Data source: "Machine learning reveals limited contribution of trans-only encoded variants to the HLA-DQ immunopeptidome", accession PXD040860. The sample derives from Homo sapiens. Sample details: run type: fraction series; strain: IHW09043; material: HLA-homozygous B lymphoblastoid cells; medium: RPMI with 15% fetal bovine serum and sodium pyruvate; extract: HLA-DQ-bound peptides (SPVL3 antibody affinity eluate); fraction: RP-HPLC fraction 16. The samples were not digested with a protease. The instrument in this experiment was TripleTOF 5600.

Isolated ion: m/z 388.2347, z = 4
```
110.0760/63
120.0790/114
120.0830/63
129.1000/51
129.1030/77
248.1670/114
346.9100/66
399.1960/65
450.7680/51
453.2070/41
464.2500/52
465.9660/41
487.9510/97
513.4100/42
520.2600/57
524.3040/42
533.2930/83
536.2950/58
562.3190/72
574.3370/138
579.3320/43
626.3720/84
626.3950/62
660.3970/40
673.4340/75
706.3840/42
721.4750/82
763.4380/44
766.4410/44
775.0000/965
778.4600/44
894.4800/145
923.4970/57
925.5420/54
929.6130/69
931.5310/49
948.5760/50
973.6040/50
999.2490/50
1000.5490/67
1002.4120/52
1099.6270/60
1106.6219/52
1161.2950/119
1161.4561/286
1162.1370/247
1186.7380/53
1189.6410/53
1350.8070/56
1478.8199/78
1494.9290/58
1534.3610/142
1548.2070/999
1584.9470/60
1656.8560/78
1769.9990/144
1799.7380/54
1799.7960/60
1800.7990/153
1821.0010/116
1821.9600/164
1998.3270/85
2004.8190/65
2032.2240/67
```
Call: AQVKGHGAKVAAALTK
Match confidence: 90%
Modifications: none
Chemical formula: C68H120N22O19
Monoisotopic mass: 1548.9100 Da
Explained intensity: 13%
Cleavages seen: 10 of 15
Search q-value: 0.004
Protein match: Hemoglobin subunit alpha (HBA, P01966)
Residues: 54-69
Protein's organism: Bos taurus
Observed mass: 1548.910 Da
What each peak is: y6 at 574.3370, y2 at 248.1670, y13(2+) at 626.3720, y15 at 1478.8199, y7 at 673.4340, y12(2+) at 562.3190, y10 at 929.6130, y14 at 1350.8070, b13 at 1189.6410, y12-NH3 at 1106.6219, y1-H2O at 129.1000, b11(2+) at 524.3040